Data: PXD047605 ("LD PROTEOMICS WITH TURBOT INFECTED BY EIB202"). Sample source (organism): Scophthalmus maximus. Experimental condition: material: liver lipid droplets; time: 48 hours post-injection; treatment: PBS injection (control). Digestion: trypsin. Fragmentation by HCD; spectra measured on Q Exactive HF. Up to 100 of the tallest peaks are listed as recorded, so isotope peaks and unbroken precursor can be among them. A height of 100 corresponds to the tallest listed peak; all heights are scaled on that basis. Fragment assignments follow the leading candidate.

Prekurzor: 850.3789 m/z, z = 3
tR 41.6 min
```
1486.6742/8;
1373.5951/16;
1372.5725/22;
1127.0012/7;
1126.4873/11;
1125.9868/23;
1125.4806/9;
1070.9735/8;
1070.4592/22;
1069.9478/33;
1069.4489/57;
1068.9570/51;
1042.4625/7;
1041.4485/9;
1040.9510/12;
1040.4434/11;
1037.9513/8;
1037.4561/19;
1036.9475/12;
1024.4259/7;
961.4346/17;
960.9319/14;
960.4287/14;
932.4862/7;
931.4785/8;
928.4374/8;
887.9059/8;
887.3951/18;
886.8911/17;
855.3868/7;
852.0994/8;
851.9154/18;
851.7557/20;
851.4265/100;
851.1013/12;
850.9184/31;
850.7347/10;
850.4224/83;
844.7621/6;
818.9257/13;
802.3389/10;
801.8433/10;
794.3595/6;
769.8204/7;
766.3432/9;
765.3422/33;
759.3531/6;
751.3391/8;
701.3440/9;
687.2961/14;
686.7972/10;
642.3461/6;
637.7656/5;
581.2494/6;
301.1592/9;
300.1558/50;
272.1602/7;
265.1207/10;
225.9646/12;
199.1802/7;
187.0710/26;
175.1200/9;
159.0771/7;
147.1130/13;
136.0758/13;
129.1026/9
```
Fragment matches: 147.1130 (y1) | 581.2494 (y5) | 765.3422 (y7) | 1024.4259 (y10) | 1372.5725 (y13) | 686.7972 (y13²⁺) | 801.8433 (y15²⁺) | 886.8911 (y17²⁺) | 960.4287 (y18²⁺) | 1040.4434 (y19²⁺) | 1068.9570 (y20²⁺) | 1125.4806 (y21²⁺) | 187.0710 (b2) | 300.1558 (b3) | 129.1026 (y1-H2O) | 701.3440 (y7-CH4SO) | 1036.9475 (y20-CH4SO²⁺) | 759.3531 (b7-H2O) | 159.0771 (a2) | 272.1602 (a3) | 301.1592 (b3 13C) | 687.2961 (y13²⁺ 13C) | 766.3432 (y7 13C) | 802.3389 (y15²⁺ 13C) | 887.3951 (y17²⁺ 13C) | 960.9319 (y18²⁺ 13C) | 961.4346 (y18²⁺ 13C2) | 1037.4561 (y20-CH4SO²⁺ 13C) | 1037.9513 (y20-CH4SO²⁺ 13C2) | 1040.9510 (y19²⁺ 13C) | 1041.4485 (y19²⁺ 13C2) | 1125.9868 (y21²⁺ 13C) | 1126.4873 (y21²⁺ 13C2)
Candidate: GEILGC(cam)FGLTEPNHGSDPSGM(ox)ETK (confidence 0.99)
Elemental formula: C106H165N29O40S2
Calculated monoisotopic mass: 2548.1210 Da
Precursor mass error: -2.4 ppm
Neutral mass: 2548.115 Da
Order taken from the database: G1-E2, G8-L9, T10-E11, P12-H14, G15-D17, P18-S19, G20-T23